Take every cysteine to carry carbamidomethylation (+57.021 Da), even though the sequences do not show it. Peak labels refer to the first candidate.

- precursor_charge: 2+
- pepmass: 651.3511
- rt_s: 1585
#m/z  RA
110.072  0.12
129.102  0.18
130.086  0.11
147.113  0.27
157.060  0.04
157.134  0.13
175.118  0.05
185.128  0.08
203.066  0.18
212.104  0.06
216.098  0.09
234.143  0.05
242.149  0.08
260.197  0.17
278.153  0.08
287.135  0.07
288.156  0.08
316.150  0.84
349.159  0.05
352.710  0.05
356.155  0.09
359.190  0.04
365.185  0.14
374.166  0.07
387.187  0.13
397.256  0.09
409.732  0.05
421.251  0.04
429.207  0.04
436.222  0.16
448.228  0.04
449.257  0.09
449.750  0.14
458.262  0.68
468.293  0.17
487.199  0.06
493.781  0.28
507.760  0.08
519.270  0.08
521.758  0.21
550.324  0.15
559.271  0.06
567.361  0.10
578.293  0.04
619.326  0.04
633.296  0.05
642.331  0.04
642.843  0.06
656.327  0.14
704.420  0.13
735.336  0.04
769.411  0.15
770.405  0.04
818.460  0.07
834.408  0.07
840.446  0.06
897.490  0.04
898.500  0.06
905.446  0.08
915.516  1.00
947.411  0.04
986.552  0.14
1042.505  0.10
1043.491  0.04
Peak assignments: y1 +K (147.113); y2 +I (260.197); y3 +H (397.256); y4 +A (468.293); y5 +V (567.361); y6 +H (704.420); y6(2+) (352.710); y7 +N (818.460); y7(2+) (409.732); y8 +P (915.516); y8(2+) (458.262); y9 +A (986.552); y9(2+) (493.781); y10(2+) +L (550.324); b2 +SD (203.066); b3 +L (316.150); b4 +A (387.187); b7 +PNH (735.336); b8 +V (834.408); b9 +A (905.446); b10 +H (1042.505); b10(2+) (521.758); b11(2+) +I (578.293); y1-H2O (129.102); y1-NH3 (130.086); y8-NH3(2+) (449.750); a3 (288.156); a4 (359.190); precursor-NH3(2+) (642.843); internal-LA-CO (157.134); internal-LA (185.128); internal-PN (212.104); internal-PNH (349.159); internal-PNHV (448.228); internal-PNHVA (519.270); internal-PNHVAH (656.327); immonium H (110.072)
Top candidate: SDLAPNHVAHIK
Match confidence: 0.99
PTMs: none; Monoisotopic mass: 1300.6888 Da; Mass error: -0.9 ppm; Explained intensity: 77%; Cleavages seen: 10 of 11; Observed mass: 1300.688 Da; Residues the ladder does not order: S1-D2

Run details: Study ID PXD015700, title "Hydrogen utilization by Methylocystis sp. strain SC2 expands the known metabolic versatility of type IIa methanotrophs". Sample: Methylocystis hydrogenophila. Sample conditions: strain: SC2; material: cells. Protease: trypsin. Mass spectrometer: Q Exactive.